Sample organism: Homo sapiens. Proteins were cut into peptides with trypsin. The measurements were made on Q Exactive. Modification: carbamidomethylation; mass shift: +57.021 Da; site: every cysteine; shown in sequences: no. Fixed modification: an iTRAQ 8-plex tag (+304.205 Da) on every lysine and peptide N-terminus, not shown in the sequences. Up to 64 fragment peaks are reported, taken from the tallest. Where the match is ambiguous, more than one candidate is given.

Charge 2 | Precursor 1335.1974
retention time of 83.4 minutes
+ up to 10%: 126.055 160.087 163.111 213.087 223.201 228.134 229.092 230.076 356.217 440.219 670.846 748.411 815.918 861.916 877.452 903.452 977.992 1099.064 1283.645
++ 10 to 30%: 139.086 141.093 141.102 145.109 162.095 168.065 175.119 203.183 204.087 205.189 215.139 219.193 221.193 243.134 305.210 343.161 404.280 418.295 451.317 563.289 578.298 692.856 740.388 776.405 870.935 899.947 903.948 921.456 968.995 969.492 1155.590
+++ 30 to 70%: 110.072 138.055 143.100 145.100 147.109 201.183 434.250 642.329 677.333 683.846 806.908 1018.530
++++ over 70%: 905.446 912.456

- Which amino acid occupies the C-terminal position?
  That is leucine or isoleucine (L/I).

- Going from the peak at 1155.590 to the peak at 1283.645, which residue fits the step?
  The step is 128.055; glutamine (Q) has residue mass 128.059 and matches it.

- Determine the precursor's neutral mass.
  2668.380 Da, i.e. (m/z − 1.00728) × 2.

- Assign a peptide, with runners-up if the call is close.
  1. EENVEIHQTLDQTLLELNNL (99%)

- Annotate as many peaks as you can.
  110.072 = imm(H); 215.139 = internal TL; 228.134 = y2-H2O; 229.092 = internal NN; 243.134 = internal EI; 305.210 = intact tag; 343.161 = y3-NH3; 356.217 = internal LLE; 434.250 = b1; 563.289 = b2; 677.333 = b3; 740.388 = b10-H2O^2; 748.411 = a4; 776.405 = b4; 806.908 = b11^2; 870.935 = b12^2; 877.452 = a5; 905.446 = b5; 912.456 = b13-H2O^2; 921.456 = b13^2; 968.995 = b14-H2O^2; 969.492 = b14-NH3^2; 977.992 = b14^2; 1018.530 = b6; 1099.064 = b16^2; 1155.590 = b7; 1283.645 = b8

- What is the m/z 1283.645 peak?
  The ion b8 accounts for m/z 1283.645: the first 8 residues (EENVEIHQ), charge 1+.

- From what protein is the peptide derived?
  Isoform 2 of Tropomyosin beta chain (TPM2, P07951-2), residues 265 to 284; the same sequence is also encoded elsewhere (other genes: 1).

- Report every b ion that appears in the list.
  b1, b2, b3, b4, b5, b6, b7, b8, b11, b12, b13, b14 and b16.

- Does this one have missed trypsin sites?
  It has none.